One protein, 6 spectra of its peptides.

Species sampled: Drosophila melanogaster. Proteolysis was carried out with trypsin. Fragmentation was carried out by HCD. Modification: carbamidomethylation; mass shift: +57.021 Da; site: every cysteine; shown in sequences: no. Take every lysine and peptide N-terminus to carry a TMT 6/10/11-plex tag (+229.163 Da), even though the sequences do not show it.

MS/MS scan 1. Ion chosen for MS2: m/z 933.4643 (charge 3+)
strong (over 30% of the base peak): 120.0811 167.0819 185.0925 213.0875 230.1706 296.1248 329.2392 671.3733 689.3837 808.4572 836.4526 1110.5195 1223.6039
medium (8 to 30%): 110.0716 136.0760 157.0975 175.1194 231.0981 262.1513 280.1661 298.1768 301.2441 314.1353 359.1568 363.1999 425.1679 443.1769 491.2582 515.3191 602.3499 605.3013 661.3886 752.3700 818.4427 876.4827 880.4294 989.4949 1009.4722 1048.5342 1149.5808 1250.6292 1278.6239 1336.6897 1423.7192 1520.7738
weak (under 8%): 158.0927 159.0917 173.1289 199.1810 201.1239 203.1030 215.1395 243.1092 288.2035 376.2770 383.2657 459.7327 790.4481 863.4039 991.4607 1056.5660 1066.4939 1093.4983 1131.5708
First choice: VWSSFPDTEPSLITEQFNQTSR [0.99]
Marked peaks:
836.4526  b5
689.3837  b4
1110.5195  y9
120.0811  imm. F
296.1248  internal-PDT-H2O
185.0925  internal-PS
230.1706  intact tag
167.0819  internal-PS-H2O
213.0875  internal-PD
808.4572  a5
329.2392  b1
671.3733  b4-H2O
1223.6039  y10
818.4427  b5-H2O
1048.5342  b7
175.1194  y1
602.3499  b3
1278.6239  b9
280.1661  internal-PSL-H2O
1520.7738  y13
752.3700  y6
880.4294  y7
1009.4722  y8
298.1768  internal-PSL
515.3191  b2
314.1353  internal-PDT
157.0975  internal-PS-CO
605.3013  y5
301.2441  a1
661.3886  a4
231.0981  internal-TE
262.1513  y2
443.1769  internal-PDTE
1149.5808  b8
363.1999  y3
1250.6292  a9
491.2582  y4
1423.7192  y12
1336.6897  y11
359.1568  internal-TEQ
863.4039  y7-NH3
203.1030  internal-TE-CO
1131.5708  b8-H2O
215.1395  internal-IT
243.1092  internal-NQ
173.1289  internal-SL-CO
201.1239  internal-SL
158.0927  y1-NH3
991.4607  y8-H2O
1093.4983  y9-NH3
159.0917  imm. W

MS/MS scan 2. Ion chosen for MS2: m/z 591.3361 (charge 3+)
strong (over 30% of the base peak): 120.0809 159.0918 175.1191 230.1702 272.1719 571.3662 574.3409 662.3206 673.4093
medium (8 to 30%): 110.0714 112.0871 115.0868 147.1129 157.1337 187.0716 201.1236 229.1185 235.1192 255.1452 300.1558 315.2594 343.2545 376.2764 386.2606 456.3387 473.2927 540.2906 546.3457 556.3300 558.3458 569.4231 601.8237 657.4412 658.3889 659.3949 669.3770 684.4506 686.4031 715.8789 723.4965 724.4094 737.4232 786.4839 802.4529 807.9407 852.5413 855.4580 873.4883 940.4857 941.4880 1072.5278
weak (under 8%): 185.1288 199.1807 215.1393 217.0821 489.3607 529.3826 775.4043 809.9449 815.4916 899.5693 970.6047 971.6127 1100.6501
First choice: ILDIMSEAIREPR [0.99]
Marked peaks:
272.1719  y2
571.3662  b3
230.1702  intact tag
175.1191  y1
343.2545  b1
684.4506  b4
456.3387  b2
686.4031  b10(2+)
315.2594  a1
112.0871  imm. R-NH3
941.4880  y8-NH3+i
255.1452  y2-NH3
940.4857  y8-NH3
724.4094  y6-NH3
540.2906  y4-NH3
815.4916  b5

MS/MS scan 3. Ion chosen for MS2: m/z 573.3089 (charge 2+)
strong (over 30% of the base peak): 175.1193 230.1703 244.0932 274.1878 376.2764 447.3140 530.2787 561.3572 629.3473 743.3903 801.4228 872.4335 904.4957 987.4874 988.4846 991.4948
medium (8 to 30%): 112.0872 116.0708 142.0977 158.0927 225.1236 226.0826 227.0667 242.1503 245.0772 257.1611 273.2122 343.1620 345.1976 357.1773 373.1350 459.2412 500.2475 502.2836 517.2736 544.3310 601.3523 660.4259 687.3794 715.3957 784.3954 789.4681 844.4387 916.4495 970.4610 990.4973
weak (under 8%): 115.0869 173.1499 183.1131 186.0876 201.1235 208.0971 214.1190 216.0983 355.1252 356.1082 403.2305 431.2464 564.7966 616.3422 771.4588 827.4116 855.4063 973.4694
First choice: DNAVNEVR [0.99]
Marked peaks:
274.1878  y2
175.1193  y1
530.2787  b3
801.4228  y7
743.3903  b5
629.3473  b4
872.4335  b6
230.1703  intact tag
244.0932  internal-NE
158.0927  y1-NH3
459.2412  b2
345.1976  b1
502.2836  a3
844.4387  a6
257.1611  y2-NH3
687.3794  y6
601.3523  a4
500.2475  y4-NH3
226.0826  internal-NE-H2O
343.1620  internal-VNE
517.2736  y4
715.3957  a5
784.3954  y7-NH3
112.0872  imm. R-NH3
616.3422  y5
855.4063  b6-NH3
216.0983  internal-NE-CO
431.2464  a2
214.1190  internal-VN
564.7966  parent-NH3(2+)
186.0876  internal-NA
403.2305  y3

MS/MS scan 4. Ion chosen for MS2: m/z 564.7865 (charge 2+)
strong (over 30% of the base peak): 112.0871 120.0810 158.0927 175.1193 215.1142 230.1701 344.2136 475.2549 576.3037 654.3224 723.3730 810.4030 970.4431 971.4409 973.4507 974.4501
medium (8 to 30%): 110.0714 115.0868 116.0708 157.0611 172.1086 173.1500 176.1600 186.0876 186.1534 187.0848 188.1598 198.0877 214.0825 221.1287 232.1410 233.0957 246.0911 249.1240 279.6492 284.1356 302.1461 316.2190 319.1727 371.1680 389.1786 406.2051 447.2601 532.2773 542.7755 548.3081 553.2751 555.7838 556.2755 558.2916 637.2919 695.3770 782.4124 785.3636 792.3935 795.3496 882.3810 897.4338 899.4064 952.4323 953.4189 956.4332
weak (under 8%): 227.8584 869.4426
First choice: NMTFSSGR [0.99]
Marked peaks:
158.0927  y1-NH3
576.3037  b3
175.1193  y1
120.0810  imm. F
230.1701  intact tag
344.2136  b1
475.2549  b2
215.1142  y2-NH3
723.3730  b4
810.4030  b5
654.3224  y6
112.0871  imm. R-NH3
785.3636  y7
553.2751  y5
695.3770  a4
302.1461  y3-NH3
447.2601  a2
548.3081  a3
316.2190  a1
558.2916  b3-H2O
406.2051  y4
792.3935  b5-H2O
389.1786  y4-NH3
556.2755  parent-NH3(2+)
319.1727  y3
232.1410  y2
249.1240  internal-TF
897.4338  b6
782.4124  a5
221.1287  internal-TF-CO
555.7838  parent-H2O(2+)
233.0957  internal-MT
637.2919  y6-NH3
869.4426  a6

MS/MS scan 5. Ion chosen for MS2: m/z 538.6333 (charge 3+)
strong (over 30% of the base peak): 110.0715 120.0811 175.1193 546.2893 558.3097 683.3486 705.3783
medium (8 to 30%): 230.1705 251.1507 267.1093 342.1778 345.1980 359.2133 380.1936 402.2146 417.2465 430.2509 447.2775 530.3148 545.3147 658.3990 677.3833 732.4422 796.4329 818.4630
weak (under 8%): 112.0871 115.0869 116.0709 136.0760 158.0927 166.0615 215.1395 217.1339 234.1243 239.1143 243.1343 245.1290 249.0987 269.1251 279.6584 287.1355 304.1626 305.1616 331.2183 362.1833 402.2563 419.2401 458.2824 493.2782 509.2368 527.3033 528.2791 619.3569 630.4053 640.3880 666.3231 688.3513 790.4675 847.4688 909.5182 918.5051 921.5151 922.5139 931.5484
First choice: EAQFIIHEIER [0.99]
Marked peaks:
558.3097  b3
120.0811  imm. F
705.3783  b4
110.0715  imm. H
175.1193  y1
683.3486  y5
546.2893  y4
430.2509  b2
796.4329  y6
677.3833  a4
342.1778  y5(2+)
417.2465  y3
818.4630  b5
267.1093  internal-HE
530.3148  a3
359.2133  b1
380.1936  internal-IHE
230.1705  intact tag
251.1507  internal-IH
158.0927  y1-NH3
790.4675  a5
239.1143  internal-HE-CO
362.1833  internal-IHE-H2O
215.1395  internal-EI-CO
287.1355  y2-NH3
528.2791  y4-H2O
931.5484  b6
112.0871  imm. R-NH3
666.3231  y5-NH3
909.5182  y7
402.2563  a2
249.0987  internal-HE-H2O
243.1343  internal-EI
304.1626  y2
331.2183  a1
509.2368  internal-HEIE
493.2782  internal-IIHE
688.3513  b4-NH3

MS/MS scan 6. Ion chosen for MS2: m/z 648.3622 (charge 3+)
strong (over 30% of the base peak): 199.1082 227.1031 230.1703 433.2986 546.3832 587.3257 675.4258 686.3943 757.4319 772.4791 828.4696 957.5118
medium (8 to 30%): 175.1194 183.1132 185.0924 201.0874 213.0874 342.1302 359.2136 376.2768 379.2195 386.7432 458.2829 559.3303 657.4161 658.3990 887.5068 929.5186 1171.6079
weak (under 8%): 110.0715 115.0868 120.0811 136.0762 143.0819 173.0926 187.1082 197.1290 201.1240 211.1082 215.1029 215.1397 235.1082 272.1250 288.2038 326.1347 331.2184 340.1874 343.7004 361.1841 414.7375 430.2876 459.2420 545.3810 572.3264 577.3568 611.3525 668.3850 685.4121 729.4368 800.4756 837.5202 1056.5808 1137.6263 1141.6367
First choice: EVEVAAEVDPELGK [0.99]
Marked peaks:
433.2986  y2
757.4319  b5
587.3257  b3
686.3943  b4
546.3832  y3
772.4791  y5
828.4696  b6
957.5118  b7
227.1031  internal-PE
199.1082  internal-PE-CO
675.4258  y4
230.1703  intact tag
359.2136  b1
458.2829  b2
376.2768  y1
1171.6079  b9
201.0874  internal-AE
342.1302  internal-DPE
386.7432  y5(2+)
559.3303  a3
658.3990  y4-NH3
657.4161  y4-H2O
213.0874  internal-DP
887.5068  y6
185.0924  internal-DP-CO
929.5186  a7
729.4368  a5
173.0926  internal-AE-CO
430.2876  a2
143.0819  internal-AA
340.1874  internal-PEL
1056.5808  b8
331.2184  a1
187.1082  internal-VD-CO
115.0868  internal-AA-CO
272.1250  internal-AAE
668.3850  b4-H2O
800.4756  a6
215.1029  internal-VD

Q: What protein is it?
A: polyribonucleotide nucleotidyltransferase (PNPase, Q5U1D1).

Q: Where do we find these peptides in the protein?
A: NMTFSSGR (51-58), EAQFIIHEIER (248-258), EVEVAAEVDPELGK (269-282), DNAVNEVR (307-314), VWSSFPDTEPSLITEQFNQTSR (321-342), ILDIMSEAIREPR (584-596).

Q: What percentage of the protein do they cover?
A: 76 of 771 amino acid residues (10%).